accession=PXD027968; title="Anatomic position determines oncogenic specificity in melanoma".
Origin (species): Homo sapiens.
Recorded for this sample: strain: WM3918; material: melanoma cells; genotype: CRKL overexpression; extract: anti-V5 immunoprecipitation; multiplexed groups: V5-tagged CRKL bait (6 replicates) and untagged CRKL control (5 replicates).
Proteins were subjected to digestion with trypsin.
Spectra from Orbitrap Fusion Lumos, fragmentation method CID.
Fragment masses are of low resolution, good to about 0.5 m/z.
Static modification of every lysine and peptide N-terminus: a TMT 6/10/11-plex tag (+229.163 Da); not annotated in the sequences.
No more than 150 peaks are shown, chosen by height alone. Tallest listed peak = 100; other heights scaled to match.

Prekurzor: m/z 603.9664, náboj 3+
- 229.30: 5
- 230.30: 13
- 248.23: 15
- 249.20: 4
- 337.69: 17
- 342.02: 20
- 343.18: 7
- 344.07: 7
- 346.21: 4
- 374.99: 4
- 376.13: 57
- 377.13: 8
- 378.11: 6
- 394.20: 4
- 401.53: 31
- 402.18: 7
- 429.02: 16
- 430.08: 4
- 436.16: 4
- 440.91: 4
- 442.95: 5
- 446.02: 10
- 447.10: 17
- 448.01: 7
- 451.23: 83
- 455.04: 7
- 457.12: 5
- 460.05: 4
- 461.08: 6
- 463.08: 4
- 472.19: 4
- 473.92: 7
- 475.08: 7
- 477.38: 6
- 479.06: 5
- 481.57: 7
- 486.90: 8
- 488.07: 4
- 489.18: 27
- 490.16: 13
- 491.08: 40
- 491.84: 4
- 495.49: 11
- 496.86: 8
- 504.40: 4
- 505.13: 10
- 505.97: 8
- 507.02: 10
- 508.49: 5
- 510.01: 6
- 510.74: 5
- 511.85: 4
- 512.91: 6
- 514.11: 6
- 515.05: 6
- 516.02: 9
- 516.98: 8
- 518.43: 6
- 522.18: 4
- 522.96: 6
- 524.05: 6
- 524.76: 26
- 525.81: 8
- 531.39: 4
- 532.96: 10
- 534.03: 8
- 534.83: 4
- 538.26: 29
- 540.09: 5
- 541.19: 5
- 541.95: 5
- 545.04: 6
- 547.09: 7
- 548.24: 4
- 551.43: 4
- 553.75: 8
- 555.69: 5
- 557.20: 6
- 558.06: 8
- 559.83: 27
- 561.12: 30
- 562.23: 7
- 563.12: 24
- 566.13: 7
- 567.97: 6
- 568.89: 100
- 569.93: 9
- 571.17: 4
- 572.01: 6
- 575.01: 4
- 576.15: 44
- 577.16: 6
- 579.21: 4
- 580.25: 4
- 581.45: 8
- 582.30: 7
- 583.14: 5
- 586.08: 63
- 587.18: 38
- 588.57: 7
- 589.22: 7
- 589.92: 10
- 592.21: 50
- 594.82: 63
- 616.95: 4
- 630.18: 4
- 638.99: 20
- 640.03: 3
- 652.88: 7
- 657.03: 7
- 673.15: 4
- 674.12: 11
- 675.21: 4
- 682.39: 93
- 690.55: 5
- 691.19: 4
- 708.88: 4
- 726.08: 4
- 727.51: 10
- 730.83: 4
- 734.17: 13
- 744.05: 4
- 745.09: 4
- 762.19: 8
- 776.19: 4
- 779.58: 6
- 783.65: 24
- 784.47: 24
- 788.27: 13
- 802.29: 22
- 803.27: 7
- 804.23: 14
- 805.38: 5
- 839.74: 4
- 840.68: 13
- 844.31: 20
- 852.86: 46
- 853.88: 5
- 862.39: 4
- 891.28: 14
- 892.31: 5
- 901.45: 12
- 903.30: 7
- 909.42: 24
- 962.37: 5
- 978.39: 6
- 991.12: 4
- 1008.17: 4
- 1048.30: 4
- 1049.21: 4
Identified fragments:
429.02,y4-H2O+
430.08,y4-H2O+ M+1
447.10,y4+
448.01,y4+ M+1
451.23,b6++
516.02,y5-H2O+ or b7-H2O++
524.76,b7++
561.12,b3+
562.23,b3+ M+1
638.99,b9++
674.12,b4+
675.21,b4+ M+1
682.39,b10++
762.19,y7+
788.27,b12++
802.29,b5+
803.27,b5+ M+1
852.86,b13++
901.45,b6+
909.42,y8+
Hits:
1. SPFLQVFNNSPDES - 90%
Theoretical neutral mass: 1808.8784 Da
Precursor error: -0.6 ppm
Explained intensity: 25%
Bond coverage: 9 of 13
Termini: one end was not made by the enzyme
Order not shown by the fragments: S1-F3, P11-D12